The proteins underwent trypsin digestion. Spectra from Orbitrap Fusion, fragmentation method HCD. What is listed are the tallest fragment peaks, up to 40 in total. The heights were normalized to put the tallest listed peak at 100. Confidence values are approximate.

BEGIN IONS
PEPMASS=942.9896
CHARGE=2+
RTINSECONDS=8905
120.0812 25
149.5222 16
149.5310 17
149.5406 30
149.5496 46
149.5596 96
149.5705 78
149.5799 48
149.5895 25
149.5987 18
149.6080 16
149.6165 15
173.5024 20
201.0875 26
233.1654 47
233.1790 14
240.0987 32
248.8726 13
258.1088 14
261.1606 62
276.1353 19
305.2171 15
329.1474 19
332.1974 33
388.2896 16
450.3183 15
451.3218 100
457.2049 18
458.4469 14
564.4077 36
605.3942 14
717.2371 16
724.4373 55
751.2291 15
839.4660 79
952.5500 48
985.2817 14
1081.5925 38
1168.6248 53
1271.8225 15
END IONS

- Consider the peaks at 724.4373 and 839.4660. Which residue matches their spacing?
  It works out to 115.0287, which fits aspartate (D) (residue mass 115.0269).

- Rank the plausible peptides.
  FLAEQQSEIDC(+57.02)LK(+304.21)
Match confidence: secure, 99%

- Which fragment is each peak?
  immonium F = 120.0812, int. AE = 201.0875, a2 = 233.1654, int. EQ-H2O = 240.0987, int. EQ = 258.1088, b2 = 261.1606, intact tag = 305.2171, int. AEQ = 329.1474, b3 = 332.1974, y1 = 451.3218, int. AEQQ = 457.2049, y2 = 564.4077, y3 = 724.4373, y4 = 839.4660, y5 = 952.5500, y6 = 1081.5925, y7 = 1168.6248

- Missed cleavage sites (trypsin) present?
  There are none.

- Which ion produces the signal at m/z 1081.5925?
  For m/z 1081.5925, the assignment is y6: the last 6 residues (EIDCLK), charge 1+.